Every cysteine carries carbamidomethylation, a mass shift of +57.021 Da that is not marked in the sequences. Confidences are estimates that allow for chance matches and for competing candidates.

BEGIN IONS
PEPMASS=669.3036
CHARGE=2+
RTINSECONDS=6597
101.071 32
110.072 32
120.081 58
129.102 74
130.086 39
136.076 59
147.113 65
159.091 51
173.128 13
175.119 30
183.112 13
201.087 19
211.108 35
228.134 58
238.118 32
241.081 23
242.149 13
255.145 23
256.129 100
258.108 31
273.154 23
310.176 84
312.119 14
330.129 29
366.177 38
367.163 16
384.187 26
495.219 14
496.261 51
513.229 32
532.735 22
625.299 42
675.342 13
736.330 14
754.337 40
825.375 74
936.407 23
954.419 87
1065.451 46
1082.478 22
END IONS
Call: [Formyl]-NLQEAEEWYK
Match probability: 85%
Molecular formula: C60H84N14O21; Explained intensity: 79%; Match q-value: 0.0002; Observed mass: 1336.593 Da; Order taken from the database: N1-L2, E7-W8
Peak annotations: [(147.113, "y1"), (310.176, "y2"), (625.299, "y4"), (754.337, "y5"), (825.375, "y6"), (954.419, "y7"), (1082.478, "y8"), (256.129, "b2"), (384.187, "b3"), (513.229, "b4"), (129.102, "y1-H2O"), (130.086, "y1-NH3"), (736.330, "y5-H2O"), (936.407, "y7-H2O"), (1065.451, "y8-NH3"), (532.735, "y8-H2O 2+"), (238.118, "b2-H2O"), (366.177, "b3-H2O"), (367.163, "b3-NH3"), (495.219, "b4-H2O"), (228.134, "a2"), (201.087, "int EA"), (242.149, "int LQ"), (258.108, "int QE"), (312.119, "int EAE-H2O"), (330.129, "int EAE"), (101.071, "imm(Q)"), (136.076, "imm(Y)"), (159.091, "imm(W)")]

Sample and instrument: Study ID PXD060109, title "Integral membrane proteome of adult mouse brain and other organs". Species of origin: Mus musculus. The proteins underwent trypsin digestion.